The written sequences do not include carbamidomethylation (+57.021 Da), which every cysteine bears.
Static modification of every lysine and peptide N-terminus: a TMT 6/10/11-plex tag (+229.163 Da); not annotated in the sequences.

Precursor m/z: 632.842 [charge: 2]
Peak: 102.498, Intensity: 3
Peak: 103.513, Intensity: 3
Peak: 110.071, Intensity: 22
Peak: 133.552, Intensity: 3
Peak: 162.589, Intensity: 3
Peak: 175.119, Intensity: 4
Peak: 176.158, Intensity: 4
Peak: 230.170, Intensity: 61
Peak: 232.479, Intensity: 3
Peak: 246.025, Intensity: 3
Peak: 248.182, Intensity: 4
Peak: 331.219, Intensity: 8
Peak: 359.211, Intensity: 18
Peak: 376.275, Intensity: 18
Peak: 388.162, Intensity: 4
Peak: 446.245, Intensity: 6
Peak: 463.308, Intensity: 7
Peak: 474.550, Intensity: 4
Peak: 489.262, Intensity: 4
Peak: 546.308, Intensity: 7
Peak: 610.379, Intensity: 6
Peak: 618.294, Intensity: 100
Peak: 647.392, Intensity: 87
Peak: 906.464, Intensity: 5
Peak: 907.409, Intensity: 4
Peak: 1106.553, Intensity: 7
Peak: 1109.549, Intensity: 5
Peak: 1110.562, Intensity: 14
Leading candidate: ESGDPSSK
Match probability: 98%
PTMs: only the fixed ones
Molecular formula: C47[13C]8H91N11[15N]2O20
Explained intensity: 74%
Measured neutral mass: 1263.669 Da
Termini: one end was not made by the enzyme
Labelled peaks:
376.275  y1
463.308  y2
647.392  y4
906.464  y7
359.211  b1
446.245  b2
618.294  b4
331.219  a1
230.170  whole tag

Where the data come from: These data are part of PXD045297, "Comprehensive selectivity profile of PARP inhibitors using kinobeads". Species sampled: Homo sapiens. The sample: material: lysate mix of HEK293, K-562, HepG2 cells and placenta; method: kinobeads pull-down, TMT labelled. Enzyme used for proteolysis: trypsin.